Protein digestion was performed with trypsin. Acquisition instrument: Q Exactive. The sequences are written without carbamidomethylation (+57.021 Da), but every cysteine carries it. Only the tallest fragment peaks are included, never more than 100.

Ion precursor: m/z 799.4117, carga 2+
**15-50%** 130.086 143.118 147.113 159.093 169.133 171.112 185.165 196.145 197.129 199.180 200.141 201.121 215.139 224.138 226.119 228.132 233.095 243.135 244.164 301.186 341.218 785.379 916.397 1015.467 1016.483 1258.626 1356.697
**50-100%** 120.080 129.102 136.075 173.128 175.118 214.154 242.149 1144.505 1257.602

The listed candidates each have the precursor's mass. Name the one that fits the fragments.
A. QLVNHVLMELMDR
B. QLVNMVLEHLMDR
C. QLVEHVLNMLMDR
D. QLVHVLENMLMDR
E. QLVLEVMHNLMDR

The answer is E. b and y ion matches: 5 for A, 5 for B, 5 for C, 5 for D and 9 for E.

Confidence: 99%
Matched peaks: y1 = 175.118, a2 = 214.154, b2 = 242.149, y9 = 1144.505, y10 = 1257.602, y6 = 785.379, y7 = 916.397, y8 = 1015.467, b3 = 341.218, y11 = 1356.697, b2-H2O = 224.138